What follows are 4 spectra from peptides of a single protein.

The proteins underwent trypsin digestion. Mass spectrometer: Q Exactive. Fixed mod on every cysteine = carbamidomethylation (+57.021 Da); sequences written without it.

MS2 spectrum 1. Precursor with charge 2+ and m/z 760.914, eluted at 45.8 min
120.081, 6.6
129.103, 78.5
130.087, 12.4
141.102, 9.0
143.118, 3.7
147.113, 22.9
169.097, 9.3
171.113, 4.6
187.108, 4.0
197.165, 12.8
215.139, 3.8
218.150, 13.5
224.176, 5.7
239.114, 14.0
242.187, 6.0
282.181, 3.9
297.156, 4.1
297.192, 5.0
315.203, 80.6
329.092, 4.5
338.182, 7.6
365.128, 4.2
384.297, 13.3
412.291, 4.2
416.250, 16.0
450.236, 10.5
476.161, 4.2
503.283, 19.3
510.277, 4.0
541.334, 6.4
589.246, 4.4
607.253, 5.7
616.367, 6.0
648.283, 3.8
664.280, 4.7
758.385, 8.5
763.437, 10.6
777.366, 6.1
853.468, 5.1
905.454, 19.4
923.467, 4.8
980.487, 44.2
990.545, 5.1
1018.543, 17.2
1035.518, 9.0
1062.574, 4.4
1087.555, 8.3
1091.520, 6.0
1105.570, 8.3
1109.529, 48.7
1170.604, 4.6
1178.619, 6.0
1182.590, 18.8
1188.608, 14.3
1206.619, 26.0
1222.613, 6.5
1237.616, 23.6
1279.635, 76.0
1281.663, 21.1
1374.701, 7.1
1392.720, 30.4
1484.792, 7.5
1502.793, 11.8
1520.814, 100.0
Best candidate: KLGIEGCFLSTPAK
Est. probability: 0.99
Identified fragments: {"147.11": "y1", "218.15": "y2", "315.20": "y3", "416.25": "y4", "503.28": "y5", "616.37": "y6", "763.44": "y7", "923.47": "y8", "980.49": "y9", "1109.53": "y10", "1222.61": "y11", "1279.64": "y12", "1392.72": "y13", "242.19": "b2", "412.29": "b4", "541.33": "b5", "758.39": "b7", "905.45": "b8", "1018.54": "b9", "1105.57": "b10", "1206.62": "b11", "1374.70": "b13", "129.10": "y1-H2O", "130.09": "y1-NH3", "297.19": "y3-H2O", "1091.52": "y10-H2O", "224.18": "b2-H2O", "282.18": "b3-NH3", "1087.56": "b10-H2O", "1188.61": "b11-H2O", "384.30": "a4", "990.55": "a9", "1178.62": "a11", "1520.81": "precursor", "141.10": "int PA-CO", "143.12": "int LG-CO", "169.10": "int PA", "171.11": "int LG", "365.13": "int GCF", "120.08": "imm(F)"}
Probable co-eluting peptide: THVFNYLLNNER, charge 2, m/z 760.39; its peaks: b2 239.11, b3 338.18, y8 1035.52, y9 1182.59, y10 1281.66

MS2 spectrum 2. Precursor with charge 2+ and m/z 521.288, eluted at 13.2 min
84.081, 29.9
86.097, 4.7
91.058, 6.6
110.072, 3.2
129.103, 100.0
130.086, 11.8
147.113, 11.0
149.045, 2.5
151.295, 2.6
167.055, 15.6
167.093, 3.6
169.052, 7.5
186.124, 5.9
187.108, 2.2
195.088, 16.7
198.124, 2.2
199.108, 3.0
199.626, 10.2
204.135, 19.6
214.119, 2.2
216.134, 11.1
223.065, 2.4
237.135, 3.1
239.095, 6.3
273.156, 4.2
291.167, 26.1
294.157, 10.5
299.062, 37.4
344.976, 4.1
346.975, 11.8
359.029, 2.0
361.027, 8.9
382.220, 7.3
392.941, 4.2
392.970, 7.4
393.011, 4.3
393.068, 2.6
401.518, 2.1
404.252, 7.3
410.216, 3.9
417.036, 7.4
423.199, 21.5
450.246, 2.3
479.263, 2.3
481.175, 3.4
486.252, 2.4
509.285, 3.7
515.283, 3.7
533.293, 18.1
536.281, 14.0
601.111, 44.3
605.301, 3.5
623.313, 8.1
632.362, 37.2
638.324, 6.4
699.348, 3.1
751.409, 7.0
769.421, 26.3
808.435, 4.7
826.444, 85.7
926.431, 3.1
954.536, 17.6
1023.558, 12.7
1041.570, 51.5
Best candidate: SKGHVEISGK
Est. probability: 0.99
Identified fragments: {"147.11": "y1", "204.14": "y2", "291.17": "y3", "404.25": "y4", "533.29": "y5", "632.36": "y6", "769.42": "y7", "826.44": "y8", "954.54": "y9", "216.13": "b2", "273.16": "b3", "410.22": "b4", "509.29": "b5", "638.32": "b6", "751.41": "b7", "129.10": "y1-H2O", "130.09": "y1-NH3", "186.12": "y2-H2O", "187.11": "y2-NH3", "515.28": "y5-H2O", "808.44": "y8-H2O", "198.12": "b2-H2O", "199.11": "b2-NH3", "382.22": "a4", "1041.57": "precursor", "294.16": "int GHV", "423.20": "int GHVE", "479.26": "int HVEI", "84.08": "imm(K-NH3)", "86.10": "imm(L/I)", "110.07": "imm(H)"}

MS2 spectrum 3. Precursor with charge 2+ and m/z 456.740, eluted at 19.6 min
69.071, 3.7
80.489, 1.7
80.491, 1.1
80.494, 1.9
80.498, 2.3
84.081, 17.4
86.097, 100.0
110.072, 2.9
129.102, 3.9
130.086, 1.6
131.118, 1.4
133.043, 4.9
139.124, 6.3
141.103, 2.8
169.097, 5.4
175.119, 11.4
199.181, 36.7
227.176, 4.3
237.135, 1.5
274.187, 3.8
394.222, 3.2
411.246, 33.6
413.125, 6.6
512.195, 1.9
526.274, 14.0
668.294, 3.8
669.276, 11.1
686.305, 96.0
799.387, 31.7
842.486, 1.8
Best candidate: IICDHVR
Est. probability: 0.99
Identified fragments: {"175.12": "y1", "274.19": "y2", "411.25": "y3", "526.27": "y4", "686.31": "y5", "799.39": "y6", "227.18": "b2", "394.22": "y3-NH3", "668.29": "y5-H2O", "669.28": "y5-NH3", "199.18": "a2", "237.14": "int HV", "413.13": "int CDH", "512.20": "int CDHV", "86.10": "imm(L/I)", "110.07": "imm(H)", "133.04": "imm(C(cam))"}

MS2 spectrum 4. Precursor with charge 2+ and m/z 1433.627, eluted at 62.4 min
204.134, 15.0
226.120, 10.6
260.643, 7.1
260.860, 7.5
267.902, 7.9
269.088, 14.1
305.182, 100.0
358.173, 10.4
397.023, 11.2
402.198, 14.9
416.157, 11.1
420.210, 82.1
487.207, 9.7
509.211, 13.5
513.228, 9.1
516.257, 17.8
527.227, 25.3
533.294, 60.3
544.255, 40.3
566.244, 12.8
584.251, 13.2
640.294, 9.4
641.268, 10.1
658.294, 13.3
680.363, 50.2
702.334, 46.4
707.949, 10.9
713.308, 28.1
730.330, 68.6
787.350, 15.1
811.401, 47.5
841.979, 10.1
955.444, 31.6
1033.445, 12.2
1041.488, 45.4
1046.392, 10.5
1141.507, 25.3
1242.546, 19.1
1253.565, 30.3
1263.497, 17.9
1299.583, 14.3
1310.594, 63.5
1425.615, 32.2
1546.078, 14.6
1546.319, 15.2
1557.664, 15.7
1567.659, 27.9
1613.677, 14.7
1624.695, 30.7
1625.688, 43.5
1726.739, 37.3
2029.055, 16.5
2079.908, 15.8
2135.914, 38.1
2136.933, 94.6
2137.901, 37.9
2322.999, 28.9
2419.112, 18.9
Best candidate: KDNWWGPAGETGPCGPDTEMFIDTGK
Est. probability: 0.99
Identified fragments: {"204.13": "y2", "305.18": "y3", "420.21": "y4", "533.29": "y5", "680.36": "y6", "811.40": "y7", "1041.49": "y9", "1253.57": "y11", "1310.59": "y12", "1567.66": "y14", "1624.70": "y15", "2079.91": "y20", "2136.93": "y21", "2323.00": "y22", "358.17": "b3", "544.26": "b4", "730.33": "b5", "787.35": "b6", "955.44": "b8", "1141.51": "b10", "1242.55": "b11", "1299.58": "b12", "1613.68": "b15", "402.20": "y4-H2O", "226.12": "b2-H2O", "527.23": "b4-NH3", "713.31": "b5-NH3", "516.26": "a4", "702.33": "a5", "416.16": "int DNW", "487.21": "int NWW", "513.23": "int PAGETG", "1625.69": "y15 13C"}

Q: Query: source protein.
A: Alanine--tRNA ligase (alaS, A0A0B7GYM9, Treponema phagedenis).

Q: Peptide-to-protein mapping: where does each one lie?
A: SKGHVEISGK (20-29), KDNWWGPAGETGPCGPDTEMFIDTGK (162-187), IICDHVR (282-288), KLGIEGCFLSTPAK (324-337).

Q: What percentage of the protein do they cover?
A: They account for 57 of the protein's 600 residues (10%).